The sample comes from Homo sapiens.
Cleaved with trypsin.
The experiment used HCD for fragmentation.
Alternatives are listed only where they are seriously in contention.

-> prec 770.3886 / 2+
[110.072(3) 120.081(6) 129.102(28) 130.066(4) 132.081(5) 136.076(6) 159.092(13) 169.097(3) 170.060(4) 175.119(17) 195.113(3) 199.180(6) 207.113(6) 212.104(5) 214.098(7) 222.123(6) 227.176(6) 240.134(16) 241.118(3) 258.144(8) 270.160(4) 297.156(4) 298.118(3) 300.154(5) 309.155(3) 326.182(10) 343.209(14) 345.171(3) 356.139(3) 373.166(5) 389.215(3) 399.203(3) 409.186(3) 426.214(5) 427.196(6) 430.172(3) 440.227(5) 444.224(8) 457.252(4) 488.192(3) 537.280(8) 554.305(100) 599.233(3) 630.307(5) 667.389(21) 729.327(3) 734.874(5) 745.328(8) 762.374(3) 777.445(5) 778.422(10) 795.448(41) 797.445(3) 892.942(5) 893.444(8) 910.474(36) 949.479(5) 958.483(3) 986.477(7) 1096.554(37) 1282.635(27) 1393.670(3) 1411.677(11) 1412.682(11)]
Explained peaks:
159.092	imm. W
169.097	PA internal
175.119	y1
212.104	PN internal
240.134	b2-H2O
241.118	b2-NH3
258.144	b2
309.155	PNP internal
326.182	y3-NH3
343.209	y3
345.171	WW-CO internal
373.166	WW internal
426.214	b3-H2O
427.196	b3-NH3
430.172	WDQ internal
440.227	y4-NH3
444.224	b3
457.252	y4
488.192	WWD internal
537.280	y5-NH3
554.305	y5
630.307	b4
667.389	y6
745.328	b5
778.422	y7-NH3
795.448	y7
893.444	y8-NH3
910.474	y8
958.483	a7
986.477	b7
1096.554	y9
1282.635	y10
1393.670	y11-H2O
1411.677	y11
1412.682	y11 iso1
First choice: KEWWDQIPNPAR
How sure: 0.99
Molecular formula: C71H102N20O19; Precursor error: -0.2 ppm; Bonds covered: 10 of 11; Protein: Interleukin-4 receptor subunit alpha (IL4R, P24394); Location: 260-271; Species: Homo sapiens; Measured neutral mass: 1538.763 Da